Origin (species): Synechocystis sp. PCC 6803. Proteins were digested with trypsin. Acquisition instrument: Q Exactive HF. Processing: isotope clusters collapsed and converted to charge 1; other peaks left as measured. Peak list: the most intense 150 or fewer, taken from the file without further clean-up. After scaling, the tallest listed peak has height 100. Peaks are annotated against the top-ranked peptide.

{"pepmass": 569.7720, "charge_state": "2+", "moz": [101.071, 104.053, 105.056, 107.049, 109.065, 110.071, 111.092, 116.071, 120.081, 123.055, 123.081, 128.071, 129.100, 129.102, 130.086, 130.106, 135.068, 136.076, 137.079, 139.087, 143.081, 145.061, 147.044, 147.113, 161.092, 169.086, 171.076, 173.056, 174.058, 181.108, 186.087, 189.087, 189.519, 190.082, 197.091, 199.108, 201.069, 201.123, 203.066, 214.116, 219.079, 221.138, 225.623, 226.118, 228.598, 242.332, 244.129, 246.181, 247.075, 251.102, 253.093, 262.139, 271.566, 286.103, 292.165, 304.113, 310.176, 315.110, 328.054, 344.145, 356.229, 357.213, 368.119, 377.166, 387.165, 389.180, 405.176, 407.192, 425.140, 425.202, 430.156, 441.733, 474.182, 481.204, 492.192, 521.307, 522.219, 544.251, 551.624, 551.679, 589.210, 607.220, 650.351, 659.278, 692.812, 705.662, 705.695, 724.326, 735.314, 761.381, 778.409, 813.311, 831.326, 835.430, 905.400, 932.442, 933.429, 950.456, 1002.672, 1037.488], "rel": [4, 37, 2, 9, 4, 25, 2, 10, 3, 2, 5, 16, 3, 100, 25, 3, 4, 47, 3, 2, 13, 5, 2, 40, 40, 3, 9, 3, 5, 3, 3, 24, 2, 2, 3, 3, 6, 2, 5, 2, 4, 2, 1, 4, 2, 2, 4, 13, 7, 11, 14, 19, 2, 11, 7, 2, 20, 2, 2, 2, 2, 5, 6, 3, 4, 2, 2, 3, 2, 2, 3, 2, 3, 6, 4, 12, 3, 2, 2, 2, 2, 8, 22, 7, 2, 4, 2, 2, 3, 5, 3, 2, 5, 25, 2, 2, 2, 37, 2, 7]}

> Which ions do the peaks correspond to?
147.113 = y1 | 246.181 = y2 | 521.307 = y4 | 650.351 = y5 | 778.409 = y6 | 835.430 = y7 | 950.456 = y8 | 1037.488 = y9 | 189.087 = b2 | 304.113 = b3 | 129.102 = y1-18 | 130.086 = y1-17 | 356.229 = y3-18 | 357.213 = y3-17 | 761.381 = y6-17 | 932.442 = y8-18 | 933.429 = y8-17 | 171.076 = b2-18 | 286.103 = b3-18 | 161.092 = a2 | 387.165 = int. QEF-18 | 405.176 = int. QEF | 430.156 = int. DGQE | 101.071 = Imm-Q | 120.081 = Imm-F | 130.106 = y1-18 13C

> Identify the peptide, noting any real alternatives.
TSDGQEFQVK
Estimated probability: 99%

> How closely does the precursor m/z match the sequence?
m/z (calc) = 569.7724; error = -0.7 ppm.

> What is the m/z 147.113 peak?
At m/z 147.113: y1, corresponding to the last residue (K), charge 1+.

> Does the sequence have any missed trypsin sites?
None.

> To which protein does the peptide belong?
Slr1855 protein (slr1855, P73606), residues 31 to 40.